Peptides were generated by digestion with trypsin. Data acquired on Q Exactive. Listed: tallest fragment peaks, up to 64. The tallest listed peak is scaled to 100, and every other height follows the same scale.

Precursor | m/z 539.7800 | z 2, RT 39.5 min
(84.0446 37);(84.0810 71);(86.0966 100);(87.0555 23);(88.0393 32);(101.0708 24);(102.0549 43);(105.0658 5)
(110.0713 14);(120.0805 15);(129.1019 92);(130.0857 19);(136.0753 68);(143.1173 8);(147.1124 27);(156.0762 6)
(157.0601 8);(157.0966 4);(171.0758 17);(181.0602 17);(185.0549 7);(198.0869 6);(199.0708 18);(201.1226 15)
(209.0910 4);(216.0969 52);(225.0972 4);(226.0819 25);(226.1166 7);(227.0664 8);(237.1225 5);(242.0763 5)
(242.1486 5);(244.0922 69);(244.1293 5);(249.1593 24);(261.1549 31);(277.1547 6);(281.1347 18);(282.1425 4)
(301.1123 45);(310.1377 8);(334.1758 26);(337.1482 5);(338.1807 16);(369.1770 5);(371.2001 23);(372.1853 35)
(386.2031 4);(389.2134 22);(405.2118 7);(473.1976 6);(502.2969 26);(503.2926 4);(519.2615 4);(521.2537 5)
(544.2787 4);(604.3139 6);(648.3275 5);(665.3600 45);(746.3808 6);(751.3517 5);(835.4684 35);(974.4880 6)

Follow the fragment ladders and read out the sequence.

Precursor: m/z 539.7800; charge: 2+; neutral mass: 1077.545 Da.

With water plus a proton (19.018) as the starting point, the y ladder from the C-terminus reads:
y1 147.1124: +128.0946 = K
y2 261.1549: +114.0425 = N
y3 389.2134: +128.0585 = Q
y4 502.2969: +113.0835 = L/I
y5 665.3600: +163.0631 = Y
y7 835.4684: +170.1084 = a gap (could be A + V, or G + L/I, in either order)
Intact peptide (MH+) less the final y ion: 243.08 = a gap (could be D + Q, or E + N, or G + W, in either order)

With a proton (1.007) as the starting point, the b ladder from the N-terminus reads:
b2 244.0922: +243.0849 = a gap (could be D + Q, or E + N, or G + W, in either order)
b3 301.1123: +57.0201 = G

Across the two ladders, b 301.1123 to the complement of y 665.3600: 113.09 = L/I

Reading, N- to C-terminus: [243.0849]GLYLQNK (unresolved stretches are given as masses). L stands for leucine or isoleucine, which have the same mass.

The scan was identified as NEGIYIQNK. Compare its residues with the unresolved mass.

Gap 243.0849 -> NE (243.086)
The peptide's calculated mass is 1077.545 Da.

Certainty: secure
Marked peaks: 84.0446 is E-H2O immonium, 84.0810 is K-NH3 immonium, 86.0966 is L/I immonium, 87.0555 is a(1), 101.0708 is Q immonium, 102.0549 is E immonium, 129.1019 is y(1)-H2O, 130.0857 is y(1)-NH3, 136.0753 is Y immonium, 147.1124 is y(1), 216.0969 is a(2), 226.0819 is b(2)-H2O, 227.0664 is b(2)-NH3, 242.1486 is int IQ, 244.0922 is b(2), 244.1293 is y(2)-NH3, 249.1593 is int IY-CO, 261.1549 is y(2), 277.1547 is int IY, 301.1123 is b(3), 334.1758 is int GIY, 371.2001 is y(3)-H2O, 372.1853 is y(3)-NH3, 389.2134 is y(3), 405.2118 is int YIQ, 502.2969 is y(4), 648.3275 is y(5)-NH3, 665.3600 is y(5), 835.4684 is y(7)